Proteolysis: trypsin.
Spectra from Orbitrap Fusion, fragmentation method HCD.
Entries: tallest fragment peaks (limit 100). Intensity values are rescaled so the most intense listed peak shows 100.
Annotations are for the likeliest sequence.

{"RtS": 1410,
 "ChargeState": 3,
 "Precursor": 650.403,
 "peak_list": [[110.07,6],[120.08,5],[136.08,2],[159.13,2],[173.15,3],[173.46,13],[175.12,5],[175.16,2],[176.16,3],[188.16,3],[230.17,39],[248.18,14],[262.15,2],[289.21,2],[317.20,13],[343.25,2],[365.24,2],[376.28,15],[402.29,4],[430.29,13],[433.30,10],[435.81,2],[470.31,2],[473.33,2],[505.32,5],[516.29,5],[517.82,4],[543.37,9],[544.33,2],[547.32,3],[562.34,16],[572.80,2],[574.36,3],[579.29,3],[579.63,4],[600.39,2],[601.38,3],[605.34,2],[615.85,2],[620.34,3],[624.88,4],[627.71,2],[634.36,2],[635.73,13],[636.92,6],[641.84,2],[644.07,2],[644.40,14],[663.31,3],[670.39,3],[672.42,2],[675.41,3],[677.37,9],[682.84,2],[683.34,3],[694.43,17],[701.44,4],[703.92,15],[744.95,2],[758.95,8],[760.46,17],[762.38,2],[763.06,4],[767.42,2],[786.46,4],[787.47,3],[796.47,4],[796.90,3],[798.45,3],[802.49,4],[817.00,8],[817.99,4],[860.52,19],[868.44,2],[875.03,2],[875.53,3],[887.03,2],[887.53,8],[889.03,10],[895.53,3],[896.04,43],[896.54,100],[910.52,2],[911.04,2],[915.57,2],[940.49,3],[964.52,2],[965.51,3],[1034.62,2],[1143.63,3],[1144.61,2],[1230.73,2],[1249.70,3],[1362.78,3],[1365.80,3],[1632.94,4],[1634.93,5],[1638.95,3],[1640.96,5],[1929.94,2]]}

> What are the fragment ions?
230.17	whole tag
289.21	a1
317.20	b1
376.28	y1
402.29	a2
430.29	b2
433.30	y2
517.82	y5(2+)
543.37	b3
544.33	y3-H2O
562.34	y3
574.36	y6(2+)
600.39	b4
624.88	y7(2+)
636.92	b8(2+)
644.40	prec-H2O(3+)
675.41	y8(2+)
677.37	y4
694.43	b9(2+)
701.44	b5
703.92	y9(2+)
758.95	b10(2+)
760.46	y10(2+)
787.47	b11(2+)
802.49	b6
817.00	y11(2+)
915.57	b7
1034.62	y5

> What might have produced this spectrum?
(+229.16)-SILGTTLK(+229.16)DEGK(+229.16) 99%

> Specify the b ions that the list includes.
b1, b2, b3, b4, b5, b6, b7, b8, b9, b10 and b11.

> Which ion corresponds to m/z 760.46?
m/z 760.46 is assigned as y10(2+), that is, the last 10 residues (LGTTLKDEGK), charge 2+.

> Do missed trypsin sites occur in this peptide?
The number of missed sites is 1: after K8.